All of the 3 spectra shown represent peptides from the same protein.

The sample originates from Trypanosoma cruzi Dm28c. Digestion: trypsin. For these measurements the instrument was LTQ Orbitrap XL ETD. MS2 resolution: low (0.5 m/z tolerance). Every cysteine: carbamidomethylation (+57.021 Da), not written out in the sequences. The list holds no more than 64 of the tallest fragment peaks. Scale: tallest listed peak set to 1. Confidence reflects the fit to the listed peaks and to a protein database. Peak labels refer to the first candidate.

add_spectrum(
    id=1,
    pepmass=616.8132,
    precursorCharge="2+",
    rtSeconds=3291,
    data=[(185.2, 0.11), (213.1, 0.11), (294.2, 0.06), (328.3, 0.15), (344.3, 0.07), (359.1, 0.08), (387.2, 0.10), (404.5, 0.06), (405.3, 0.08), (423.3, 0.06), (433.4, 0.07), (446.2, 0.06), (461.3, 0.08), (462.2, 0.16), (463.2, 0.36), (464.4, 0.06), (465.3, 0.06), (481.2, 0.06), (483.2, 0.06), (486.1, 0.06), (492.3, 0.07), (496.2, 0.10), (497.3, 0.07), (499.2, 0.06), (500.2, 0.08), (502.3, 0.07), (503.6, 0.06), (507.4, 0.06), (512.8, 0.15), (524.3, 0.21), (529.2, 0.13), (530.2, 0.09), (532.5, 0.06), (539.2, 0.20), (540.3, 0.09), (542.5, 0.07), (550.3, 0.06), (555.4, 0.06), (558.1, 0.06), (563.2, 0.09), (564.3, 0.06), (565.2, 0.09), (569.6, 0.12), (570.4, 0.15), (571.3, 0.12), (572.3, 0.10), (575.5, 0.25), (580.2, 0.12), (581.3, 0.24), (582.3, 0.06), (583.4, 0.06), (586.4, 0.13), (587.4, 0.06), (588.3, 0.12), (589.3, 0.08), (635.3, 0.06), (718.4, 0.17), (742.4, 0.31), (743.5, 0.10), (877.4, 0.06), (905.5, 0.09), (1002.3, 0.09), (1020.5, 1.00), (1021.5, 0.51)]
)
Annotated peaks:
294.2: y2 +FK
423.3: y3 +E
524.3: y4 +T
742.4: y6 +FA
905.5: y7 +Y
1020.5: y8 +D
213.1: b2 +LV
328.3: b3 +D
405.3: y3-H2O
507.4: y4-NH3
185.2: a2
463.2: a4
743.5: y6+i
1021.5: y8+i
Peptide call: LVDYFATEFK (99%)

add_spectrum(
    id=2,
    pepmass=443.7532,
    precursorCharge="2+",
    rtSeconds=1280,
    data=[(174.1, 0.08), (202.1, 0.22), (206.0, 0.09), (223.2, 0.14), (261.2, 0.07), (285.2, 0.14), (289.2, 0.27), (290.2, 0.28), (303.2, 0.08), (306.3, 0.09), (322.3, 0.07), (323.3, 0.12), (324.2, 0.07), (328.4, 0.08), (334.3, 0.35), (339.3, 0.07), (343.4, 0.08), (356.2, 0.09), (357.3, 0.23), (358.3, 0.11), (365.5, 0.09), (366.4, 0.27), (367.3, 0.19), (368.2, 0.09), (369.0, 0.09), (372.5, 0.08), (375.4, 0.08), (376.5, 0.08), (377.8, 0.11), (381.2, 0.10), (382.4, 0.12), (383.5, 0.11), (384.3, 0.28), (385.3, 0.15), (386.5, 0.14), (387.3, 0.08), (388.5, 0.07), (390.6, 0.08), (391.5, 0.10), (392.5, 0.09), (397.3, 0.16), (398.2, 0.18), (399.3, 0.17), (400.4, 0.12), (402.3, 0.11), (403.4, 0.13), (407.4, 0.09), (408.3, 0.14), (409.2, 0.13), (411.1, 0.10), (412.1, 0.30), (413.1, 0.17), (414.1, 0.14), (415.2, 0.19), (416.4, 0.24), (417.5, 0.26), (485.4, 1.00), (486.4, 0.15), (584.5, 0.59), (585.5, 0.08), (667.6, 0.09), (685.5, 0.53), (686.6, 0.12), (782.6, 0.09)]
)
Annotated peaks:
485.4: y4
584.5: y5 +V
685.5: y6 +T
343.4: y6^2
202.1: b2 +NS
303.2: b3 +T
402.3: b4 +V
334.3: y6-H2O^2
285.2: b3-H2O
384.3: b4-H2O
174.1: a2
486.4: y4+i
585.5: y5+i
686.6: y6+i
Peptide call: NSTVPIQK (98%)

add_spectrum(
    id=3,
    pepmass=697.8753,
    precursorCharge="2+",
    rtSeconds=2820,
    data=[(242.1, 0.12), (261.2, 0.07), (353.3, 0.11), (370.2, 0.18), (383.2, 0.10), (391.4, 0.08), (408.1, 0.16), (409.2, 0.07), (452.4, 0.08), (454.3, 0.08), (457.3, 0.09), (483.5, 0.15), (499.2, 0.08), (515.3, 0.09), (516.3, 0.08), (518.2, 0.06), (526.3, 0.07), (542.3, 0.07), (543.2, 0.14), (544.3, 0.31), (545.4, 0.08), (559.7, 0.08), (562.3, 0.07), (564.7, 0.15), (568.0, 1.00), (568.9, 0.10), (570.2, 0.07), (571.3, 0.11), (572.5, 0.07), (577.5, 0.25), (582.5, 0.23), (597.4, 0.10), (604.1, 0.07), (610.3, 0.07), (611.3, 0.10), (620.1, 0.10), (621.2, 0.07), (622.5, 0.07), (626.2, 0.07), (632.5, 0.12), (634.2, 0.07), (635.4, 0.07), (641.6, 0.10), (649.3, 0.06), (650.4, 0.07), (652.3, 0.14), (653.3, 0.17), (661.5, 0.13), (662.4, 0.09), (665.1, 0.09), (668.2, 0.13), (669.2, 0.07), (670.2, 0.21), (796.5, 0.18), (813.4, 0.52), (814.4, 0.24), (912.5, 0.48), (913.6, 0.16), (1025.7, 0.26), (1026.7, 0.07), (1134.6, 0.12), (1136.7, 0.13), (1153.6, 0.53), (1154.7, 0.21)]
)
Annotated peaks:
261.2: y3 +GGK
408.1: y4 +F
571.3: y5 +Y
813.4: y7 +QN
912.5: y8 +V
1025.7: y9 +L
1153.6: y10 +Q
577.5: y10^2
641.6: y11^2 +Q
242.1: b2 +IQ
370.2: b3 +Q
582.5: b5 +LV
1134.6: b9
353.3: b3-NH3
796.5: a7 or y7-NH3
814.4: y7+i
913.6: y8+i
1026.7: y9+i
1154.7: y10+i
Peptide call: IQQLVQNYFGGK (99%)

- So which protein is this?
  Glucose-regulated protein 78 (TCDM_01248, V5BZ53).

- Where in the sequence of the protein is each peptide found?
  LVDYFATEFK (72-81), IQQLVQNYFGGK (181-192), NSTVPIQK (252-259).

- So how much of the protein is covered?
  They cover 6% of the protein, 30 of its 481 residues.